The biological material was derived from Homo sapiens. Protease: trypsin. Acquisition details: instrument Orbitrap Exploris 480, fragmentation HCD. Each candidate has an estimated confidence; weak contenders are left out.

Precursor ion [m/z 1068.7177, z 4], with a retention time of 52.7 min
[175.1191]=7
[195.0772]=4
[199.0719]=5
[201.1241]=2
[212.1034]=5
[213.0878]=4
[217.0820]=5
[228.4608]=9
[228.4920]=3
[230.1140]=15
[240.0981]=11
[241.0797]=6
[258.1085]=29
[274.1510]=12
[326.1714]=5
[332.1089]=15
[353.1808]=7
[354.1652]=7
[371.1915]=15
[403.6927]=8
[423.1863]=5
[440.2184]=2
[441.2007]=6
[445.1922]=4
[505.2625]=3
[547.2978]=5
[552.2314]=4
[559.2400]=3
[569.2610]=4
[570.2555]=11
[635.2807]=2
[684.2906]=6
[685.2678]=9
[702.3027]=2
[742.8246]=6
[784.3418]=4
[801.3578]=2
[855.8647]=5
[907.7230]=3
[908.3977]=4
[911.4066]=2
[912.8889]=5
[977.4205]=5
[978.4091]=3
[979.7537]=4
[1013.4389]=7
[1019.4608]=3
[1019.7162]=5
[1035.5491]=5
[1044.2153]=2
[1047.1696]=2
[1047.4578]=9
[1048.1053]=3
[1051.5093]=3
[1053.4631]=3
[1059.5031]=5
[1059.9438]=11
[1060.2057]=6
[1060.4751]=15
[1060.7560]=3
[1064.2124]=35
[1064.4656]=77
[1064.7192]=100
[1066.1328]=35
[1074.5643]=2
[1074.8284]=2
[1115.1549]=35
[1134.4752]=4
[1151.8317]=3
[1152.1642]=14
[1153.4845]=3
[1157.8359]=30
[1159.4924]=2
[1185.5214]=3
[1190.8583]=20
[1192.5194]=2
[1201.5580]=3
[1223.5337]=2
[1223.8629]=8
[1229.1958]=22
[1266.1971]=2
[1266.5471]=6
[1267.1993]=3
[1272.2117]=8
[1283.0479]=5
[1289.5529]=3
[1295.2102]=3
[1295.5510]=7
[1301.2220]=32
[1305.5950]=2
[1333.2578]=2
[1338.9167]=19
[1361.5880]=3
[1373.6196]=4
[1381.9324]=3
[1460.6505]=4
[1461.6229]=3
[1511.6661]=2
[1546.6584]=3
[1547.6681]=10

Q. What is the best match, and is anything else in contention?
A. QEISEDVQFGTTSERPAENAEENPESEEGFESGDRSER
Estimated probability: 99%

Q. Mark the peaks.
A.
| m/z | ion |
|---|---|
| 175.1191 | y1 |
| 547.2978 | y4 |
| 274.1510 | y4++ |
| 403.6927 | y7++ |
| 570.2555 | y10++ |
| 742.8246 | y13++ |
| 855.8647 | y15++ |
| 912.8889 | y16++ |
| 977.4205 | y17++ |
| 1134.4752 | y20++ |
| 1283.0479 | y23++ |
| 907.7230 | y24+++ |
| 979.7537 | y26+++ |
| 1013.4389 | y27+++ |
| 1066.1328 | y29+++ |
| 1115.1549 | y30+++ |
| 1157.8359 | y31+++ |
| 1190.8583 | y32+++ |
| 1229.1958 | y33+++ |
| 1272.2117 | y34+++ |
| 1301.2220 | y35+++ |
| 1338.9167 | y36+++ |
| 1381.9324 | y37+++ |
| 258.1085 | b2 |
| 371.1915 | b3 |
| 702.3027 | b6 |
| 801.3578 | b7 |
| 240.0981 | b2-H2O |
| 241.0797 | b2-NH3 |
| 353.1808 | b3-H2O |
| 354.1652 | b3-NH3 |
| 440.2184 | b4-H2O |
| 441.2007 | b4-NH3 |
| 569.2610 | b5-H2O |
| 684.2906 | b6-H2O |
| 685.2678 | b6-NH3 |
| 784.3418 | b7-NH3 |
| 911.4066 | b8-H2O |
| 230.1140 | a2 |
| 1064.2124 | prec-H2O++++ |
| 1064.4656 | prec-NH3++++ |
| 199.0719 | int. SE-H2O |
| 201.1241 | int. IS |
| 212.1034 | int. NP |
| 217.0820 | int. SE |
| 332.1089 | int. SED |
| 445.1922 | int. ISED |
| 1064.7192 | prec-NH3++++ isotope |

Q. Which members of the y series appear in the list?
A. y1, y4, y7, y10, y13, y15, y16, y17, y20, y23, y24, y26, y27, y29, y30, y31, y32, y33, y34, y35, y36 and y37.

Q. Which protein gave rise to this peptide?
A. Zinc finger protein 436 (ZNF436, Q9C0F3), residues 67 to 104.